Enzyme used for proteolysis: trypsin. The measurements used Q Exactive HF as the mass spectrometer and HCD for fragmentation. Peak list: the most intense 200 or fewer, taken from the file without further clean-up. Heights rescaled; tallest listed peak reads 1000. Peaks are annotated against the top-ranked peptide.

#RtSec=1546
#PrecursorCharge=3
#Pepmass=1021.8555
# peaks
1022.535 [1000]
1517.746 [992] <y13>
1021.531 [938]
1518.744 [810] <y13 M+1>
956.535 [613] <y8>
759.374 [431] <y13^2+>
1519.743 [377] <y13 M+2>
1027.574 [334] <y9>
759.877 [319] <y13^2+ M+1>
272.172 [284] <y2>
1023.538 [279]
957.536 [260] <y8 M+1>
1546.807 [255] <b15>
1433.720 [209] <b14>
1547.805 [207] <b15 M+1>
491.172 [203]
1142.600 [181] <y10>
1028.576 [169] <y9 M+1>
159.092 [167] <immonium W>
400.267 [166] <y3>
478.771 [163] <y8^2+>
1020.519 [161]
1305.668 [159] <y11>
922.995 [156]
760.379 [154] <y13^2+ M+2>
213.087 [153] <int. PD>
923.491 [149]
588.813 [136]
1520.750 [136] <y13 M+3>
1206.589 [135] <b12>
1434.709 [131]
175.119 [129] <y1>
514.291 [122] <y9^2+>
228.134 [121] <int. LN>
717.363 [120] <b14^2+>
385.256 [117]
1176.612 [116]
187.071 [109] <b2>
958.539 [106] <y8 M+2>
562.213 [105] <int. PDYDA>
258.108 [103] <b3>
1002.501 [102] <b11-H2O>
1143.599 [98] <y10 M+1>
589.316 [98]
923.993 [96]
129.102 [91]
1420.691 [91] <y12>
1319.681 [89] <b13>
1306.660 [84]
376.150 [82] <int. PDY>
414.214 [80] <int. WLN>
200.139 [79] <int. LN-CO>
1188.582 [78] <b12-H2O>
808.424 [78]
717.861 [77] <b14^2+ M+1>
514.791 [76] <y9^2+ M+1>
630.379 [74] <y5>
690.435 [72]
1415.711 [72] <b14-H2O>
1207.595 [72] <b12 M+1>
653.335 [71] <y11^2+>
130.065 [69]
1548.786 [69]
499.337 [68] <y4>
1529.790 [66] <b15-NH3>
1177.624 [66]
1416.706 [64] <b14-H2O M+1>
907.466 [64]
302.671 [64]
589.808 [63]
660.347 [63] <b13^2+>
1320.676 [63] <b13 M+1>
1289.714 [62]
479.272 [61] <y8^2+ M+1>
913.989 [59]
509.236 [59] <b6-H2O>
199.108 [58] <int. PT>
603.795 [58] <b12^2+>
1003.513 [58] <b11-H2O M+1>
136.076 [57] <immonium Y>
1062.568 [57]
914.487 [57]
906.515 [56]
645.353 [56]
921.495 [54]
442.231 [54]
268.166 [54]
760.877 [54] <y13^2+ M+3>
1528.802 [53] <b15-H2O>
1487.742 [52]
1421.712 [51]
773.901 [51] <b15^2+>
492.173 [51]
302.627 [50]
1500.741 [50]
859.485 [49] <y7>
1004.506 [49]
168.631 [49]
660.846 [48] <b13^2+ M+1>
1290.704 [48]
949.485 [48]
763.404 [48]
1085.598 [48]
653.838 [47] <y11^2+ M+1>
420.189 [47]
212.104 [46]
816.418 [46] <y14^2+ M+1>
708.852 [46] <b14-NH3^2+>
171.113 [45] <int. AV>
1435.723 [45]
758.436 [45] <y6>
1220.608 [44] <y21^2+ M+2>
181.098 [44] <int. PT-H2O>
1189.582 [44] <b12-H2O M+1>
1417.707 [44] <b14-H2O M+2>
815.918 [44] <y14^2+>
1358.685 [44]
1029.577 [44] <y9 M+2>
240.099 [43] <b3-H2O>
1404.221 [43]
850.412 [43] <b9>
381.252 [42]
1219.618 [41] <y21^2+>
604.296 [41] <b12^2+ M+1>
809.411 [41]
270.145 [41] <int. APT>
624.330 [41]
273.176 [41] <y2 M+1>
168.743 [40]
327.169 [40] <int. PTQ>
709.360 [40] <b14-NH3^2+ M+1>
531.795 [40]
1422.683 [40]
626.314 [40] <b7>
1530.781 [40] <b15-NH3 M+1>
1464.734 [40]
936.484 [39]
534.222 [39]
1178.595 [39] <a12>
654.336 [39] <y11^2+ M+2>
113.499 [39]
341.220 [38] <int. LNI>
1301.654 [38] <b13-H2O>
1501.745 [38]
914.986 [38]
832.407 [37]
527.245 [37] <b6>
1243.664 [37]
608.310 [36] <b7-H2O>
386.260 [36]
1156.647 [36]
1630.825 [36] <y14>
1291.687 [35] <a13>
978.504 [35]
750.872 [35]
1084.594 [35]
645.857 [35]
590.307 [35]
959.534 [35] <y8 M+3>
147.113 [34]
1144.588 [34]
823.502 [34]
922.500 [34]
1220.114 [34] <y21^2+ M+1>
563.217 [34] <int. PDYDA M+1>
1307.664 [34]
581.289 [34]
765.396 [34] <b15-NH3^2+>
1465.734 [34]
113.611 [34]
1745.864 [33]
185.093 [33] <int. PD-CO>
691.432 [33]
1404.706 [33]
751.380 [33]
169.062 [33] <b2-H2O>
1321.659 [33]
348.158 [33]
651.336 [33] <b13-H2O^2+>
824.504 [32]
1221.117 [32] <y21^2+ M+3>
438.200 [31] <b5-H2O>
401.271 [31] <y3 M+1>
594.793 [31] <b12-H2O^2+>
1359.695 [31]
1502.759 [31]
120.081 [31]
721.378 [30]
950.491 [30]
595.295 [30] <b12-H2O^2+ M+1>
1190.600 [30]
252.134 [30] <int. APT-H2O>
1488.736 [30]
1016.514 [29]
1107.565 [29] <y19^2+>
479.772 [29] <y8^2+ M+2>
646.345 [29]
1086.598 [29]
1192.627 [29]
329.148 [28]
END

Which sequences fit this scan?
1. EGAPTAVSHGLWLNIPDYDAPTQMVKPR [0.99]

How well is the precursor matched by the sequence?
Expected m/z 1021.8501; deviation +5.3 ppm.

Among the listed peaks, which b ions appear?
b2, b3, b6, b7, b9, b12, b13, b14 and b15.

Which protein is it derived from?
UDP-arabinopyranose mutase (LOC100838265, I1GQE9), residues 166 to 193.

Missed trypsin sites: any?
There are none.